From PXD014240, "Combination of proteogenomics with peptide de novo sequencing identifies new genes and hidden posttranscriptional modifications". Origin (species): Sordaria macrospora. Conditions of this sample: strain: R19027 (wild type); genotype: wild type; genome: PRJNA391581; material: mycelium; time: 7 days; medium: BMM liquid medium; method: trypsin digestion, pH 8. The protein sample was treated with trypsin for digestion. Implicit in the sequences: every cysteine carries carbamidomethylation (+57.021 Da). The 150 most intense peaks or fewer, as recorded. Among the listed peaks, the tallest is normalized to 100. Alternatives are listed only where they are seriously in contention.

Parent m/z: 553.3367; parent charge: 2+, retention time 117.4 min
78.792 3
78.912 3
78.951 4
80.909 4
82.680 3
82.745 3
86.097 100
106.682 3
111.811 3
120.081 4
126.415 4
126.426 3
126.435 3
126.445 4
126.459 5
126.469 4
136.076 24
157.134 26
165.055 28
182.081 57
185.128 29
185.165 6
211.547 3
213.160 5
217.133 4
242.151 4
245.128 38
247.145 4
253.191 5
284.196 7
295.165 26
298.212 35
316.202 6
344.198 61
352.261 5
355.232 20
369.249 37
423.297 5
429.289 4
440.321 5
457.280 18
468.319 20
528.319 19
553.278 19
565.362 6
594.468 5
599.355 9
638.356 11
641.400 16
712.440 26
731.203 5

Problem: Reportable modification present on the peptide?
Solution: No reportable modification.

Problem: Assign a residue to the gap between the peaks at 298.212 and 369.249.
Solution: Measured gap 71.037 versus residue mass 71.037: a match to alanine (A).

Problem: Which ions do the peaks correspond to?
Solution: 86.097: L/I immonium, 120.081: F immonium, 136.076: Y immonium, 157.134: a2, 182.081: y1, 185.128: b2, 185.165: internal-VL-CO, 213.160: internal-VL, 217.133: internal-PF-CO, 245.128: internal-PF, 247.145: internal-FV, 284.196: internal-LAV, 295.165: y2, 298.212: b3, 344.198: internal-VPF, 369.249: b4, 440.321: a5, 457.280: internal-PFVL, 468.319: b5, 638.356: y5, 712.440: b7

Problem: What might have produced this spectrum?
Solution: ALLAVPFVLY
How sure: 0.99
Competing matches: none

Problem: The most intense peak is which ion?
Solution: m/z 86.097 corresponds to L/I immonium, i.e. the immonium ion of leucine or isoleucine.

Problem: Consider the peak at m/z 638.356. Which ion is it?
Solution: At m/z 638.356 the ion is y5, which denotes the last 5 residues (PFVLY), charge 1+.

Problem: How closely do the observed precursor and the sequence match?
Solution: Theoretical m/z 553.3364; mass error +0.5 ppm.